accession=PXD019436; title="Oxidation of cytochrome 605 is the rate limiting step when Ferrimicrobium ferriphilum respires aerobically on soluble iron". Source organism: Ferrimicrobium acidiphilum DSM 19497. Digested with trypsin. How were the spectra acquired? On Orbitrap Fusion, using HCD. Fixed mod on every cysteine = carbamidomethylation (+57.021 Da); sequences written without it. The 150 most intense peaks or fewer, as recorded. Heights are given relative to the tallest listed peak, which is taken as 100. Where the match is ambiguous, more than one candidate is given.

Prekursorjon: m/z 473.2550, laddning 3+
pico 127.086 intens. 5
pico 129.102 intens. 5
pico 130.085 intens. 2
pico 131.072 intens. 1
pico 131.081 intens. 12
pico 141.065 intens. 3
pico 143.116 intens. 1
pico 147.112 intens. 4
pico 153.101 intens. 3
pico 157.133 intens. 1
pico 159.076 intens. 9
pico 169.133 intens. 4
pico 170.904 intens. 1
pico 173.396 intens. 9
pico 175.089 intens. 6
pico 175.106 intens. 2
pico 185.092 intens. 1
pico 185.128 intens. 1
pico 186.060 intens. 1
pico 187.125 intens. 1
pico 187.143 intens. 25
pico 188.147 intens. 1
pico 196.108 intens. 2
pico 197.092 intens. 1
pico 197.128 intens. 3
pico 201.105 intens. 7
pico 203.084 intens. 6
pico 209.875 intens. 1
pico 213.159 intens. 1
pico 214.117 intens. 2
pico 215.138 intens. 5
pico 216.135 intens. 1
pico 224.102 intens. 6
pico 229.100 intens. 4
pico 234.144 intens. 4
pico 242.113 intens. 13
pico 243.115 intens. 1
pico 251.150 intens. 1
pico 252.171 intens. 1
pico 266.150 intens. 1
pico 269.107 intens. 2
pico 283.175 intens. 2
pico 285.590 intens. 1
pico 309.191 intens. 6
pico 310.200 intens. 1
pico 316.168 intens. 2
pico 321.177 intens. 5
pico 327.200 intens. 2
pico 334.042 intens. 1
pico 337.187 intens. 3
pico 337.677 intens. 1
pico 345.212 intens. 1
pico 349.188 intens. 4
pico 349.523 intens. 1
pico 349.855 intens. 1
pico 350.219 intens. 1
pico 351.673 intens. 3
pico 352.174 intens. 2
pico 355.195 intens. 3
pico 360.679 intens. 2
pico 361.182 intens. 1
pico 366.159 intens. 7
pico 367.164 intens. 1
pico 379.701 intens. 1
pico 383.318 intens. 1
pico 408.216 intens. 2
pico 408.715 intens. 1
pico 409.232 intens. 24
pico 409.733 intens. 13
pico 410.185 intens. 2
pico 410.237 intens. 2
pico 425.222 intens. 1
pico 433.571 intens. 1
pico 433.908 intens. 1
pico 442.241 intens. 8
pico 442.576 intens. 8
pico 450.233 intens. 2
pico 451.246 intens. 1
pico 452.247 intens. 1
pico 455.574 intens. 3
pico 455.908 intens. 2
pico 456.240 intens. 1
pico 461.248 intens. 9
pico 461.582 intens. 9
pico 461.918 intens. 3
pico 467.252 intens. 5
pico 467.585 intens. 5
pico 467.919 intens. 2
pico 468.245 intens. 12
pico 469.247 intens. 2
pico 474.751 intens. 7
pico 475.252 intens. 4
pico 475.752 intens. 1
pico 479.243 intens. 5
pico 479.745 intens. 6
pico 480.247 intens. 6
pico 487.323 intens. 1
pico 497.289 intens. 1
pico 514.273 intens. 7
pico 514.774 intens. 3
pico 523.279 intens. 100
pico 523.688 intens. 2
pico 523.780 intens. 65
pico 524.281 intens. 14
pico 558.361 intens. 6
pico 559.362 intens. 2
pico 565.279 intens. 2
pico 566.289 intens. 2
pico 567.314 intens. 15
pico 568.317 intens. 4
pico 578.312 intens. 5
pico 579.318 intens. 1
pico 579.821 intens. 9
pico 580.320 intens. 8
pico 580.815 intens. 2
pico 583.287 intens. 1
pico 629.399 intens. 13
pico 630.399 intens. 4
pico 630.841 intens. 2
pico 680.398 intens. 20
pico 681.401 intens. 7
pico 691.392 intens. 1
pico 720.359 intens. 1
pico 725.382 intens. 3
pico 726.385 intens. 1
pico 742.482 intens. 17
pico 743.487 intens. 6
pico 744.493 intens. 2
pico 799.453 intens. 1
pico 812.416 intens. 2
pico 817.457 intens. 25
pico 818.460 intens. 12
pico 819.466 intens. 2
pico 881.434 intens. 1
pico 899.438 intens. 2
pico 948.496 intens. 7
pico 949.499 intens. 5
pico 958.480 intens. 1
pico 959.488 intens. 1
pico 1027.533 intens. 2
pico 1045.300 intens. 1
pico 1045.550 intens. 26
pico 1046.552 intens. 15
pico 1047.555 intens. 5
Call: GTTIPMHLVFSSK
ID confidence: 99%
Modifications: none
Elemental formula: C64H104N16O18S
Calculated monoisotopic mass: 1416.7435 Da
Intensity explained: 70%
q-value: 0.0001
Measured neutral mass: 1416.743 Da
Order not fixed by the main ion series: G1-T2
Fragment assignments:
| m/z | ion |
|---|---|
| 129.102 | y1-H2O |
| 130.085 | y1-NH3 |
| 131.081 | a2 |
| 141.065 | b2-H2O |
| 147.112 | y1 |
| 159.076 | b2 |
| 187.143 | TI-CO internal |
| 188.147 | TI-CO internal isotope |
| 197.128 | TI-H2O internal |
| 201.105 | PM-CO internal |
| 213.159 | LV internal |
| 215.138 | TI internal |
| 216.135 | y2-H2O |
| 229.100 | PM internal |
| 234.144 | y2 |
| 242.113 | b3-H2O |
| 243.115 | b3-H2O isotope |
| 251.150 | HL internal |
| 269.107 | MH internal |
| 321.177 | y3 |
| 350.219 | HLV internal |
| 355.195 | b4-H2O |
| 360.679 | b7-H2O^2 |
| 361.182 | b7-H2O^2 isotope |
| 366.159 | PMH internal |
| 367.164 | PMH internal isotope |
| 409.232 | y7^2 |
| 409.733 | y7^2 isotope |
| 410.237 | y7^2 2nd isotope |
| 450.233 | y4-H2O |
| 452.247 | b5-H2O |
| 467.252 | precursor-H2O^3 |
| 467.585 | precursor-NH3^3 |
| 467.919 | precursor-NH3^3 isotope |
| 468.245 | y4 |
| 469.247 | y4 isotope |
| 479.243 | IPMH internal |
| 497.289 | HLVF internal |
| 514.273 | y9-H2O^2 |
| 514.774 | y9-H2O^2 isotope |
| 523.279 | y9^2 |
| 523.780 | y9^2 isotope |
| 524.281 | y9^2 2nd isotope |
| 567.314 | y5 |
| 568.317 | y5 isotope |
| 578.312 | PMHLV internal |
| 579.318 | PMHLV internal isotope |
| 579.821 | y10^2 |
| 580.320 | y10^2 isotope |
| 583.287 | b6-H2O |
| 680.398 | y6 |
| 681.401 | y6 isotope |
| 725.382 | PMHLVF internal |
| 726.385 | PMHLVF internal isotope |
| 799.453 | y7-H2O |
| 817.457 | y7 |
| 818.460 | y7 isotope |
| 819.466 | y7 2nd isotope |
| 948.496 | y8 |
| 949.499 | y8 isotope |
| 1027.533 | y9-H2O |
| 1045.550 | y9 |
| 1046.552 | y9 isotope |
| 1047.555 | y9 2nd isotope |
Probable co-eluting peptide: AMLAAALGVK [z=2] - b2 203.084, b3 316.168, y5 487.323, y6 558.361, y7 629.399, y8 742.482